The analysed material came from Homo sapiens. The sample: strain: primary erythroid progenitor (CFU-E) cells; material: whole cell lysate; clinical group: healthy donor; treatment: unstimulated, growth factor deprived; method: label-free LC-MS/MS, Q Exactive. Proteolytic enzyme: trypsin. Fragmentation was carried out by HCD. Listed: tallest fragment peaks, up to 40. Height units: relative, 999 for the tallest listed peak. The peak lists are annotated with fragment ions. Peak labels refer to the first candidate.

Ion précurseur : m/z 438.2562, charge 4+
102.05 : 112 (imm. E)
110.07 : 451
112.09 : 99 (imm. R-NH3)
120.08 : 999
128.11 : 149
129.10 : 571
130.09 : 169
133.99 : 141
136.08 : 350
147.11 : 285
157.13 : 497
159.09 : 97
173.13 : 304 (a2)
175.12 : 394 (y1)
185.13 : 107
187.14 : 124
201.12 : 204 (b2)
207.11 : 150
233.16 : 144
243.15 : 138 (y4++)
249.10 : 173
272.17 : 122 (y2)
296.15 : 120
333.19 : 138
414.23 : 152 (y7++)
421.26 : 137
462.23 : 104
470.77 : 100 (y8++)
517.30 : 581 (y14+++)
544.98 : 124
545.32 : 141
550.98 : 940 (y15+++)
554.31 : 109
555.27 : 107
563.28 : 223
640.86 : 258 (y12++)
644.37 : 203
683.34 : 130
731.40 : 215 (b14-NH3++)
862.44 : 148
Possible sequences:
#1 VTIRPAATLVNEGRPR [0.99]
Molecular formula: C75H132N26O22; Calculated monoisotopic mass: 1749.0009 Da; Error: -3.0 ppm; Backbone bonds with an ion: 8 of 15; Protein: Protein mono-ADP-ribosyltransferase PARP14 (PARP14, Q460N5); Residues: 364-379; Protein's organism: Homo sapiens; Order taken from the database: I3-R4, P5-T8, V10-E12, G13-R14